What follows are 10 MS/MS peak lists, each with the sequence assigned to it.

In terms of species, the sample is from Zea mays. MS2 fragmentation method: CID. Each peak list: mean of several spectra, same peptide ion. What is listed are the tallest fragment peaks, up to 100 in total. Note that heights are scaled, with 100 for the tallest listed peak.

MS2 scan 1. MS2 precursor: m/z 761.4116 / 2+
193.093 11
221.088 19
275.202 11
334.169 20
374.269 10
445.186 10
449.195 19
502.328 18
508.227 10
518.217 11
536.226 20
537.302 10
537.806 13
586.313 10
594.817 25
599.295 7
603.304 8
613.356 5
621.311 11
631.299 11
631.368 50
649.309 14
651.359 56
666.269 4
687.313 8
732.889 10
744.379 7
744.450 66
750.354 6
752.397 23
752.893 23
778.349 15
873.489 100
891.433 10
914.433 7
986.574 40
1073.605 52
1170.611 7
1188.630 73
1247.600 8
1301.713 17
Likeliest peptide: GYLDSLEIEQVKK (high, 99%)
Interpreted peaks: 193.093 a2, 221.088 b2, 275.202 y2, 334.169 b3, 374.269 y3, 445.186 internal DSLE, 449.195 b4, 502.328 y4, 508.227 a5, 518.217 b5-H2O, 536.226 b5, 537.302 y9++, 537.806 y9++ M+1, 594.817 y10++, 613.356 y5-H2O, 621.311 a6, 631.299 b6-H2O, 631.368 y5, 649.309 b6, 651.359 y11++, 732.889 y12++, 744.450 y6, 750.354 a7, 752.397 precursor-H2O++, 752.893 precursor-NH3++, 778.349 b7, 873.489 y7, 891.433 b8, 986.574 y8, 1073.605 y9, 1170.611 y10-H2O, 1188.630 y10, 1247.600 b11, 1301.713 y11

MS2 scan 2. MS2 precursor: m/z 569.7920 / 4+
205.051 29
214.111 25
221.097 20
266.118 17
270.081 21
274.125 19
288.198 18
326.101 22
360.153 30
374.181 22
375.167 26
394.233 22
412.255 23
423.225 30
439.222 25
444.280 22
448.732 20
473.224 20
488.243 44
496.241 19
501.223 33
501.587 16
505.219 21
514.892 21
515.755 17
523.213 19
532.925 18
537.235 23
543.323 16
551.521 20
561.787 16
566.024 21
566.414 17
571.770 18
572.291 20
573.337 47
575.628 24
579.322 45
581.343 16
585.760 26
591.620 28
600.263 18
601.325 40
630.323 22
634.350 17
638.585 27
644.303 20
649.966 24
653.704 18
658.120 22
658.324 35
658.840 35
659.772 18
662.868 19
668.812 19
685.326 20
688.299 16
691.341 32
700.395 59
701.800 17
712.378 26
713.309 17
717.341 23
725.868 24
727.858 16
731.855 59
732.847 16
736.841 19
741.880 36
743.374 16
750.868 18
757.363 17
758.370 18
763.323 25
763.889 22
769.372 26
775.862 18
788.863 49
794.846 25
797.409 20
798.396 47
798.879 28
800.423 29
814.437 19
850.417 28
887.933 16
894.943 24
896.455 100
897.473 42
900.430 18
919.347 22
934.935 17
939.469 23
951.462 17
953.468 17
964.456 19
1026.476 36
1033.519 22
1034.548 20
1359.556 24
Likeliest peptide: KDLMIVNM(ox)GPQHPSMHGVLR (high, 99%)
Interpreted peaks: 288.198 y2, 360.153 internal DLM, 439.222 y12+++, 444.280 y4, 448.732 y8++, 488.243 b4, 572.291 y10-H2O++, 573.337 a5, 581.343 y5, 601.325 b5, 658.324 y12++, 700.395 b6, 712.378 y6, 731.855 y13++, 788.863 y14++, 797.409 b7-NH3, 814.437 b7, 894.943 y16++, 896.455 y8, 897.473 b8-CH4SO, 951.462 y17-H2O++, 1033.519 y9

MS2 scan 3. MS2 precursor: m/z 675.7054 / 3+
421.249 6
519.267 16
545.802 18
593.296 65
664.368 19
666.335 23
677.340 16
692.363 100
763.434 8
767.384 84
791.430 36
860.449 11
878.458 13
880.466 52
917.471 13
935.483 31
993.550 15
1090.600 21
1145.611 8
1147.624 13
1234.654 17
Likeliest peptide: HLVAGDVVSGPLITFSGVEK (high, 99%)
Interpreted peaks: 421.249 b4, 519.267 y5, 545.802 y10++, 593.296 b6, 664.368 a7, 666.335 y6, 692.363 b7, 763.434 a8, 767.384 y7, 791.430 b8, 860.449 b9-H2O, 878.458 b9, 880.466 y8, 917.471 b10-H2O, 935.483 b10, 993.550 y9, 1090.600 y10, 1145.611 b12, 1147.624 y11, 1234.654 y12

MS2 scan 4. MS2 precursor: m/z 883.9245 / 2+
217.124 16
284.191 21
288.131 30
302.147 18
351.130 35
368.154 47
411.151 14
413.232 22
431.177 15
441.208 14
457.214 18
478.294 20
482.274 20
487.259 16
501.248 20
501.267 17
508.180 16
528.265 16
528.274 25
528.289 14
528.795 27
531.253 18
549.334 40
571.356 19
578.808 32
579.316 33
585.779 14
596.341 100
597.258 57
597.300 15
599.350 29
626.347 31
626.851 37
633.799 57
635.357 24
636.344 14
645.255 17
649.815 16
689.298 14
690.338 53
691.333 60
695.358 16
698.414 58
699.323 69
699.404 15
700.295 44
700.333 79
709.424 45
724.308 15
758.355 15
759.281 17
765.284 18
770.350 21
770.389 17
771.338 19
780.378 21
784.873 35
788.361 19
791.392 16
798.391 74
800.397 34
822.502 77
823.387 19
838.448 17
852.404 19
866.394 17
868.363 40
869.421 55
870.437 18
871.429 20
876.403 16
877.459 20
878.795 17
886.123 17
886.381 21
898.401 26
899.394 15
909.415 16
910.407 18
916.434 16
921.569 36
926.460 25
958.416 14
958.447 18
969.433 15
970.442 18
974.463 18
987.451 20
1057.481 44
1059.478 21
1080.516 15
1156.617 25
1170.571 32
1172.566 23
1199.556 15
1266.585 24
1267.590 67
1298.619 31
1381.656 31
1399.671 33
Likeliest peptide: IAVEN(deam)GNVAGMIQTWY (fairly high, 90%); else IAVENGN(deam)VAGMIQTWY (very low, 5%)
Positional isomers that this scan does not fully resolve.
Interpreted peaks for the leading candidate: 284.191 b3, 302.147 internal GMI, 368.154 y2, 413.232 b4, 528.265 b5, 597.258 y4, 699.323 b7, 770.389 a8, 780.378 b8-H2O, 798.391 b8, 852.404 b9-NH3, 869.421 b9, 870.437 b9 M+1, 898.401 y7, 899.394 y7 M+1, 909.415 b10-NH3, 910.407 b10-NH3 M+1, 926.460 b10, 969.433 y8, 970.442 y8 M+1, 1057.481 b11, 1170.571 b12, 1298.619 b13, 1381.656 b14-H2O, 1399.671 b14

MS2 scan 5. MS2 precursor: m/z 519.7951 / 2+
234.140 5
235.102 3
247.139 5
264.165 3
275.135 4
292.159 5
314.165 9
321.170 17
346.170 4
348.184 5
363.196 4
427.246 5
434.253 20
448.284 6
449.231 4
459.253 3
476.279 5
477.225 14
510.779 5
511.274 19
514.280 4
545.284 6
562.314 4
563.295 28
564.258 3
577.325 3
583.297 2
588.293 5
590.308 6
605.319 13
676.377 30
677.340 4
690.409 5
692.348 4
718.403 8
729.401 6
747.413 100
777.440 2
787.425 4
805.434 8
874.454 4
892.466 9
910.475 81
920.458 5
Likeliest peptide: KYAIEISSK (high, 99%)
Interpreted peaks: 234.140 y2, 235.102 internal YA, 264.165 a2, 275.135 b2-NH3, 292.159 b2, 314.165 internal AIE, 321.170 y3, 346.170 b3-NH3, 348.184 internal YAI, 363.196 b3, 427.246 internal AIEI, 434.253 y4, 448.284 a4, 459.253 b4-NH3, 476.279 b4, 477.225 internal YAIE, 510.779 precursor-H2O++, 511.274 precursor-NH3++, 545.284 y5-H2O, 563.295 y5, 577.325 a5, 588.293 b5-NH3, 605.319 b5, 676.377 y6, 690.409 a6, 718.403 b6, 729.401 y7-H2O, 747.413 y7, 777.440 a7, 787.425 b7-H2O, 805.434 b7, 874.454 b8-H2O, 892.466 b8, 910.475 y8

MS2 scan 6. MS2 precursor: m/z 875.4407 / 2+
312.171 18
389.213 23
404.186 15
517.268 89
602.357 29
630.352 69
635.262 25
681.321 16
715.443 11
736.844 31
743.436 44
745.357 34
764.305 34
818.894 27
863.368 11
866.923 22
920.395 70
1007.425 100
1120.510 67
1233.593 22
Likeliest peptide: IFQQIISGVEYC(cam)HR (high, 99%)
Interpreted peaks: 312.171 y2, 389.213 b3, 404.186 internal FQQ, 517.268 b4, 602.357 a5, 630.352 b5, 635.262 y4, 681.321 y11++, 715.443 a6, 736.844 y12-NH3++, 743.436 b6, 745.357 y12++, 764.305 y5, 818.894 y13++, 863.368 y6, 866.923 precursor-NH3++, 920.395 y7, 1007.425 y8, 1120.510 y9, 1233.593 y10

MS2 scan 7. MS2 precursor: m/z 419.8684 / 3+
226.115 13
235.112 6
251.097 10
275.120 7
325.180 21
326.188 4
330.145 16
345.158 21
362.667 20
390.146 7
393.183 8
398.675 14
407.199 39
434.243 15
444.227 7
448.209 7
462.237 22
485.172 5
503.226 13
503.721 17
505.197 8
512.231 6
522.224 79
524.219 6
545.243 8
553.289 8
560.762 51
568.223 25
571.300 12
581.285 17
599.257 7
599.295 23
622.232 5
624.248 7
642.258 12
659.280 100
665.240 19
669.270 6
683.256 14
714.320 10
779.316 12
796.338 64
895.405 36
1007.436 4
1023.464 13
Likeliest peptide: HPQVHHDMTR (high, 99%)
Interpreted peaks: 226.115 internal PQ, 235.112 b2, 275.120 internal HH, 325.180 internal PQV, 326.188 internal PQV M+1, 330.145 y5++, 345.158 b3-H2O, 390.146 internal HHD, 398.675 y6++, 407.199 y3, 434.243 a4, 444.227 b4-H2O, 448.209 y7++, 462.237 b4, 485.172 internal HDMT, 503.226 y8-H2O++, 503.721 y8-NH3++, 505.197 y4-NH3, 512.231 y8++, 522.224 y4, 560.762 y9++, 571.300 a5, 581.285 b5-H2O, 599.295 b5, 642.258 y5-NH3, 659.280 y5, 714.320 internal PQVHHD, 779.316 y6-NH3, 796.338 y6, 895.405 y7, 1023.464 y8

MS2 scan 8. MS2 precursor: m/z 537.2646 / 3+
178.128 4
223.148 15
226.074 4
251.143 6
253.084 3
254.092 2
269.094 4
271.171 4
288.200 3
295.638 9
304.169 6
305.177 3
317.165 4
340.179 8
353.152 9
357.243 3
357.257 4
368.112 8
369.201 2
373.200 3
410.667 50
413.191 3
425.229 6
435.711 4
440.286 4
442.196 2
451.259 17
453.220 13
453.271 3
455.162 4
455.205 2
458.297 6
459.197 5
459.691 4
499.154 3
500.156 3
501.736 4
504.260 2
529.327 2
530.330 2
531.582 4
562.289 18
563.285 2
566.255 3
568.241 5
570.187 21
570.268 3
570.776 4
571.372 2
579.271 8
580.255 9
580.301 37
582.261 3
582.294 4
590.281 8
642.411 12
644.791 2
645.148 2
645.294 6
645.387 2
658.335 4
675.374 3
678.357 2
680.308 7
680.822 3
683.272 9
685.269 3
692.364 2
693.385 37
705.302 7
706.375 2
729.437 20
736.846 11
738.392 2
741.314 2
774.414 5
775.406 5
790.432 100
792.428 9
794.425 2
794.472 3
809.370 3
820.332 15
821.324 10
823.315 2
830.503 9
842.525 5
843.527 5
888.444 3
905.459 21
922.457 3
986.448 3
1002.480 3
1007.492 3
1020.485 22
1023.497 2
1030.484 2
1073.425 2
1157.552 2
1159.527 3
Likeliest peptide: HIAMHDDPLEYIR (high, 99%)
Interpreted peaks: 223.148 a2, 251.143 b2, 271.171 y2-NH3, 288.200 y2, 295.638 b5++, 304.169 b3-H2O, 305.177 b3-H2O M+1, 340.179 internal PLE, 353.152 b6++, 368.112 internal HDD, 410.667 b7++, 425.229 a4, 451.259 y3, 453.220 b4, 455.162 internal AMHD, 455.205 internal DPLE, 459.197 b8++, 459.691 b8++ M+1, 499.154 internal MHDD, 501.736 y8-H2O++, 531.582 precursor-NH3+++, 562.289 y4-H2O, 563.285 y4-NH3, 570.268 y9-H2O++, 570.776 y9-NH3++, 579.271 y9++, 580.255 b10++, 580.301 y4, 590.281 b5, 644.791 y10++, 675.374 y5-H2O, 680.308 y11++, 680.822 y11++ M+1, 693.385 y5, 705.302 b6, 736.846 y12++, 790.432 y6, 820.332 b7, 821.324 b7 M+1, 888.444 y7-NH3, 905.459 y7, 1002.480 y8-H2O, 1020.485 y8, 1030.484 b9, 1157.552 y9, 1159.527 b10

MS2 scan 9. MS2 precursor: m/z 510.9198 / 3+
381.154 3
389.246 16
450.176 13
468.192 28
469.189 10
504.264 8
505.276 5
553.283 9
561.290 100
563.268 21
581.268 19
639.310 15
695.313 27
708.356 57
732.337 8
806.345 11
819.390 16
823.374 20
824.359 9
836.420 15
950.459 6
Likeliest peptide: HGWSINQFGDLTR (high, 99%)
Interpreted peaks: 381.154 b3, 389.246 y3, 450.176 b4-H2O, 468.192 b4, 469.189 b4 M+1, 504.264 y4, 505.276 y4 M+1, 553.283 a5, 561.290 y5, 563.268 b5-H2O, 581.268 b5, 695.313 b6, 708.356 y6, 806.345 b7-NH3, 819.390 y7-NH3, 823.374 b7, 836.420 y7, 950.459 y8

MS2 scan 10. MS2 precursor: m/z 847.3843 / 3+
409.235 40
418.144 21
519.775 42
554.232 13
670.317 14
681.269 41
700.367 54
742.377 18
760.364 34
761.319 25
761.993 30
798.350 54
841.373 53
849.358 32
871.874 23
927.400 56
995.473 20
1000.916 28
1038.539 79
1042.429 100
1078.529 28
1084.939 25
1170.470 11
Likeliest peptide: KTVEELFSSGTGDFDEEEMYVK (fairly high, 90%)
Interpreted peaks: 409.235 y3, 681.269 y11++, 700.367 b6, 798.350 y6, 841.373 precursor-H2O+++, 871.874 b16++, 927.400 y7, 1000.916 b18++, 1042.429 y8, 1078.529 b10